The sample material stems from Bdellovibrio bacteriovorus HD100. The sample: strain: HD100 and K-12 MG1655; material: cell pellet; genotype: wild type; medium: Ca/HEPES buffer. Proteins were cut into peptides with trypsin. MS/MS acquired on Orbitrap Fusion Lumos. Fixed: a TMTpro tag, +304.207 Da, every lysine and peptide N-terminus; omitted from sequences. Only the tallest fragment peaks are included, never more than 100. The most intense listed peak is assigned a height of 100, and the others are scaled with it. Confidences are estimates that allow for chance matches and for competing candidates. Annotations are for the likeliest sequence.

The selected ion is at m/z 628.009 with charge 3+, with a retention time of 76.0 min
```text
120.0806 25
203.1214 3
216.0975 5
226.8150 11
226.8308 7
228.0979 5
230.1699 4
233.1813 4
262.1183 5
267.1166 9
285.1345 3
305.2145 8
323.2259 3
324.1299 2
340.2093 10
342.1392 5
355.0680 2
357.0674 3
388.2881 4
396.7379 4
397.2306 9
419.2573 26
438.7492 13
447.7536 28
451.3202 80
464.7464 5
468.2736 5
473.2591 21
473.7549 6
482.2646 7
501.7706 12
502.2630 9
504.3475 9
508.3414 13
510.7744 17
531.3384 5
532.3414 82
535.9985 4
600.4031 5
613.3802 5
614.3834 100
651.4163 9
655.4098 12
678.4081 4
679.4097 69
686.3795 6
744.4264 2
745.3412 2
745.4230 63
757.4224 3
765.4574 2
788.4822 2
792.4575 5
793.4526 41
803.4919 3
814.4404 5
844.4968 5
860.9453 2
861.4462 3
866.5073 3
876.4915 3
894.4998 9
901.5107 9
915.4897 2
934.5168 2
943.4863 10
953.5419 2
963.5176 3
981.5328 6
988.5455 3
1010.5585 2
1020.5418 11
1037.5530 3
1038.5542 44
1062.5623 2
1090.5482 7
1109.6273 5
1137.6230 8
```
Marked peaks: y1 451.32, y2 508.34, y3 655.41, y4 792.46, y4^2 396.74, b1 468.27, b3 686.38, b4 757.42, b5 814.44, b6 943.49, b7 1090.55, a6 915.49, a7 1062.56, immonium F 120.08, cleaved tag 305.21
Interpretation: YFAAGEFHFGK (confident)
PTMs: only the fixed ones
Calculated mass: 1881.0070 Da
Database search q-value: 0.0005
Source protein: Porin (Bd2381, Q6MKK7)
Taxon: Bdellovibrio bacteriovorus
Precursor neutral mass: 1881.005 Da
Order taken from the database: F2-A3
Probably co-isolated: NLFNTSGVMYK (3+), giving b2 532.34, y2 614.38, b3 679.41, y3 745.42, b4 793.45, y4 844.50, b5 894.50, y5 901.51, b6 981.53, y6 988.55, b7 1038.55, b8 1137.62